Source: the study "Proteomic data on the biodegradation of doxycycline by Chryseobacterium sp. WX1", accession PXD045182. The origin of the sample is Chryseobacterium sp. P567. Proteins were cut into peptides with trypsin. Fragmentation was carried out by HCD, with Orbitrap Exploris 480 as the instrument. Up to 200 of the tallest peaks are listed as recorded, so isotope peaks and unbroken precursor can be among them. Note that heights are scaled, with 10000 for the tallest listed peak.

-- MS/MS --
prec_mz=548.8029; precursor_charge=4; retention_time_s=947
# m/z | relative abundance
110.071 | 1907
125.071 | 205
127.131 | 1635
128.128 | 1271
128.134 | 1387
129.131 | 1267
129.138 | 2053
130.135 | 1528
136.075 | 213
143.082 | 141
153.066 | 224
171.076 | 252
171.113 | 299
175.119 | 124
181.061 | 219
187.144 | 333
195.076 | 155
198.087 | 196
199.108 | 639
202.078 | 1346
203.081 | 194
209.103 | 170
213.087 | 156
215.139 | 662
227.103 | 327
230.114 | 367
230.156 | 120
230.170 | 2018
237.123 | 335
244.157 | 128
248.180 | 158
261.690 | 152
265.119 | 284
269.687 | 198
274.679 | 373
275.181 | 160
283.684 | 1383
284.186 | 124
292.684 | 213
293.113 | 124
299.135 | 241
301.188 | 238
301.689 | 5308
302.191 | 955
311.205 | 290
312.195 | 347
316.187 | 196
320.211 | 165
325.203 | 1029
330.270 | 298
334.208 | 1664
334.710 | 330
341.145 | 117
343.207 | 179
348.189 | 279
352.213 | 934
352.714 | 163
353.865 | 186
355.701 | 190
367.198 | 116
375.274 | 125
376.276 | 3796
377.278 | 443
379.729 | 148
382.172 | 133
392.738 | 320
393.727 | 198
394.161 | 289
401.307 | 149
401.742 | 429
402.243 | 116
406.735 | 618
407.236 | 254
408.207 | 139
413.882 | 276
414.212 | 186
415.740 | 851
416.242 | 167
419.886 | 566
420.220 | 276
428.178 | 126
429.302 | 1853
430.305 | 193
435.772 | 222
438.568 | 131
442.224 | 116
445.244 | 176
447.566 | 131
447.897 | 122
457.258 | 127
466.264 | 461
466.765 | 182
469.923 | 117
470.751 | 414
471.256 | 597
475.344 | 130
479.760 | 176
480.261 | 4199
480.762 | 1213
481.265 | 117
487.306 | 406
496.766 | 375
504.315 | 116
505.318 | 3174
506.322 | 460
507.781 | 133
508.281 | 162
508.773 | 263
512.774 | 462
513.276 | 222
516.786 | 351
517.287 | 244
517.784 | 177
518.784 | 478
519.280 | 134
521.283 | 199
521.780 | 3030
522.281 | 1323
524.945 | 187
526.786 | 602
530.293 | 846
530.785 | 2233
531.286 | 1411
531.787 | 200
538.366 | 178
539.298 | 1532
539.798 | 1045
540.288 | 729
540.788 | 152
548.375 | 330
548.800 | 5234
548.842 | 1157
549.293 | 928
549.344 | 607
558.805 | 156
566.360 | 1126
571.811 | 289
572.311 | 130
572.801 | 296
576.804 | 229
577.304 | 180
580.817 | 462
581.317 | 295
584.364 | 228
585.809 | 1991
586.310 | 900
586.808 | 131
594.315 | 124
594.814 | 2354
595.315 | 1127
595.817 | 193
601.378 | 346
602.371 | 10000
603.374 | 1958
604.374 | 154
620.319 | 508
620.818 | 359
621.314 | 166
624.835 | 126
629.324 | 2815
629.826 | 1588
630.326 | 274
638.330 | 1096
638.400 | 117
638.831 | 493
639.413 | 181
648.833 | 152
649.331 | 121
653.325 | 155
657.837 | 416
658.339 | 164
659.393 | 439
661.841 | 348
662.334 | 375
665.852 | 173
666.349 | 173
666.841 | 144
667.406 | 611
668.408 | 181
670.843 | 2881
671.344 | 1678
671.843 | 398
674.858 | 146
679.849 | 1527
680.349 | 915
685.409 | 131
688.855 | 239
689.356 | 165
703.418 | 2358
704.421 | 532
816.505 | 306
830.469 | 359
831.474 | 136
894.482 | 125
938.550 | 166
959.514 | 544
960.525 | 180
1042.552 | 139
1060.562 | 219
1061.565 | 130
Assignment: K[TMT6plex]AHTYETQSTITPEK[TMT6plex], probability 0.75 / [TMT6plex]-KAHTYETQSTITPEK[TMT6plex], probability 0.20
Too few site-determining ions to place the modification firmly.
Observed mass: 2191.182 Da
Assigned peaks (first sequence): 110.071 = imm H; 127.131 = tag reporter; 128.128 = tag reporter; 128.134 = tag reporter; 129.131 = tag reporter; 129.138 = tag reporter; 130.135 = tag reporter; 136.075 = imm Y; 171.113 = TP-CO internal; 187.144 = TI-CO internal; 199.108 = TP internal; 209.103 = AH internal; 215.139 = TI internal; 227.103 = PE internal; 230.114 = TQ internal; 230.170 = cleaved tag; 237.123 = TY-CO internal; 244.157 = y2-H2O^2; 265.119 = TY internal; 274.679 = b3-H2O^2; 275.181 = b3-H2O^2 M+1; 283.684 = b3^2; 284.186 = b3^2 M+1; 292.684 = y3-H2O^2; 293.113 = YE internal; 301.689 = y3^2; 302.191 = y3^2 M+1; 316.187 = TIT internal; 325.203 = b4-H2O^2; 330.270 = a1; 334.208 = b4^2; 334.710 = b4^2 M+1; 343.207 = y4-H2O^2; 352.213 = y4^2; 352.714 = y4^2 M+1; 376.276 = y1; 377.278 = y1 M+1; 394.161 = TYE internal; 401.307 = a2; 406.735 = b5-H2O^2; 407.236 = b5-H2O^2 M+1; 415.740 = b5^2; 416.242 = b5^2 M+1; 429.302 = b2; 430.305 = b2 M+1; 471.256 = b6-H2O^2; 480.261 = b6^2; 480.762 = b6^2 M+1; 481.265 = b6^2 M+2; 487.306 = y2-H2O; 505.318 = y2; 506.322 = y2 M+1; 521.780 = b7-H2O^2; 522.281 = b7-H2O^2 M+1; 530.785 = b7^2; 531.286 = b7^2 M+1; 531.787 = b7^2 M+2; 538.366 = a3; 566.360 = b3; 584.364 = y3-H2O; 585.809 = b8-H2O^2; 586.310 = b8-H2O^2 M+1; 586.808 = b8-H2O^2 M+2; 594.814 = b8^2; 595.315 = b8^2 M+1; 595.817 = b8^2 M+2; 602.371 = y3; 603.374 = y3 M+1; 604.374 = y3 M+2; 629.324 = b9-H2O^2; 629.826 = b9-H2O^2 M+1; 630.326 = b9-H2O^2 M+2; 638.330 = b9^2; 638.831 = b9^2 M+1; 639.413 = a4; 667.406 = b4; 668.408 = b4 M+1; 679.849 = b10-H2O^2; 680.349 = b10-H2O^2 M+1; 685.409 = y4-H2O; 688.855 = b10^2; 689.356 = b10^2 M+1; 703.418 = y4; 704.421 = y4 M+1; 816.505 = y5; 830.469 = b5; 831.474 = b5 M+1; 959.514 = b6; 960.525 = b6 M+1; 1042.552 = b7-H2O; 1060.562 = b7; 1061.565 = b7 M+1